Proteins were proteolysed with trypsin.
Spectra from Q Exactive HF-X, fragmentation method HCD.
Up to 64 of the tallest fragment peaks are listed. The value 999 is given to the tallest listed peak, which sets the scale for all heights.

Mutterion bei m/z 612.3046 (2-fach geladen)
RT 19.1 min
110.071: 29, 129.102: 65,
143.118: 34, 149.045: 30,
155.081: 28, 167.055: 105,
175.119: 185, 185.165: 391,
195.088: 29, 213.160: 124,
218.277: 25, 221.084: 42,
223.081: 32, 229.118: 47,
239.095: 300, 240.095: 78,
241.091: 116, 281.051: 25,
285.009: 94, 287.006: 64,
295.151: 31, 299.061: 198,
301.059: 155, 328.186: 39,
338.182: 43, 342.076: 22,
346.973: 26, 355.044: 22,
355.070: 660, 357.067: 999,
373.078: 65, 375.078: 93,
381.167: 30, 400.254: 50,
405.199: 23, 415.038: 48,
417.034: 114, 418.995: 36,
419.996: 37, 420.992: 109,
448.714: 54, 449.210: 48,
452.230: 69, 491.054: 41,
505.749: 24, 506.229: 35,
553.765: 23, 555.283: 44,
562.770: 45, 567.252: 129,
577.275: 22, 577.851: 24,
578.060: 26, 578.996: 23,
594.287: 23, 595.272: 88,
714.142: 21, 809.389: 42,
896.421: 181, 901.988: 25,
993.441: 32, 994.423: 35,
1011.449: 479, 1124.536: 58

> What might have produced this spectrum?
{"VLDSK(gg)DNYR": 0.99}

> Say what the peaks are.
175.119: y1
185.165: a2
213.160: b2
328.186: b3
338.182: y2
405.199: y5++
448.714: y6++
506.229: y7++
553.765: y8-H2O++
562.770: y8++
567.252: y4
809.389: y5
896.421: y6
993.441: y7-H2O
994.423: y7-NH3
1011.449: y7
1124.536: y8

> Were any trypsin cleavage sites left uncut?
Zero.

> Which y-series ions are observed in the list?
y1, y2, y4, y5, y6, y7 and y8.

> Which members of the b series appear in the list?
b2 and b3.